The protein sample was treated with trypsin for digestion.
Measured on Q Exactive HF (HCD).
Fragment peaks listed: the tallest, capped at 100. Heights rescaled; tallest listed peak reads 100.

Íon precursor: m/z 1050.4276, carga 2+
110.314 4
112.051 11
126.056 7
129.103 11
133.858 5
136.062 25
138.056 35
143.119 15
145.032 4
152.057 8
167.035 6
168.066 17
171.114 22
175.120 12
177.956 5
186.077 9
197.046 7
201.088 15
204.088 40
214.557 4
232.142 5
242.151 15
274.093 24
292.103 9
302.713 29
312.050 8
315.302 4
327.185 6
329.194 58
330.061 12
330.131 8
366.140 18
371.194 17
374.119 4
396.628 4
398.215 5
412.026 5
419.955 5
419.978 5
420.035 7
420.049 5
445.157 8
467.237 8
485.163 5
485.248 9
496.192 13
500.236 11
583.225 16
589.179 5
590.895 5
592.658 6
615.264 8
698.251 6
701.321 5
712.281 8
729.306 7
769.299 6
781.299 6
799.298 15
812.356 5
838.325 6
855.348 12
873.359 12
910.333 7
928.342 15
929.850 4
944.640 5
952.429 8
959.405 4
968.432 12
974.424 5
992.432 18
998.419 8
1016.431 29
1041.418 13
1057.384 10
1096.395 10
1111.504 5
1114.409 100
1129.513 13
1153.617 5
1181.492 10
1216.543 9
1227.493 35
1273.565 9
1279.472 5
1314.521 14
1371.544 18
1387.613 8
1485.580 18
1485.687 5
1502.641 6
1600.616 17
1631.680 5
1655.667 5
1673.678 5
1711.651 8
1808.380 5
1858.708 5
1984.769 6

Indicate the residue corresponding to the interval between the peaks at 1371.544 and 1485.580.
A difference of 114.036 is observed; it matches asparagine (N), residue mass 114.043.

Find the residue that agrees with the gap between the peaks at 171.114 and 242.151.
The distance between the peaks is 71.037, which fits the residue mass of alanine (A), 71.037.

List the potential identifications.
AVAEEDNGSIGEETDSS(ph)PGR (almost certain)

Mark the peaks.
143.119 a(2), 171.114 b(2), 175.120 y(1), 201.088 int(AE), 232.142 y(2), 242.151 b(3), 329.194 y(3), 330.131 int(AEE), 371.194 b(4), 374.119 int(EED), 398.215 y(4)-H3PO4, 445.157 int(AEED), 485.248 y(5)-H3PO4, 496.192 y(4), 500.236 b(5), 583.225 y(5), 615.264 b(6), 698.251 y(6), 701.321 y(7)-H3PO4, 712.281 b(7)-NH3, 729.306 b(7), 769.299 b(8)-NH3, 799.298 y(7), 855.348 b(9)-H2O, 873.359 b(9), 910.333 y(8)-H2O, 928.342 y(8), 929.850 y(17)²⁺, 959.405 y(9)-H3PO4, 968.432 b(10)-H2O, 1016.431 y(10)-H3PO4, 1041.418 parent-H2O²⁺, 1057.384 y(9), 1096.395 y(10)-H2O, 1114.409 y(10), 1129.513 y(11)-H3PO4, 1216.543 y(12)-H3PO4, 1227.493 y(11), 1273.565 y(13)-H3PO4, 1314.521 y(12), 1371.544 y(13), 1387.613 y(14)-H3PO4, 1485.580 y(14), 1502.641 y(15)-H3PO4, 1600.616 y(15), 1631.680 y(16)-H3PO4, 1673.678 b(17)-H3PO4, 1711.651 y(16)-H2O, 1858.708 y(17)

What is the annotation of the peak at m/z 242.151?
mz=242.151; ion=b(3); description=the first 3 residues (AVA), charge 1+

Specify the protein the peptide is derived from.
Stromal interaction molecule 1 (STIM1, Q13586), residues 652 to 671.

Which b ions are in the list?
b2, b3, b4, b5, b6, b7 and b9.

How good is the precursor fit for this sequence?
Theory gives m/z 1050.4237; the error is then +3.7 ppm.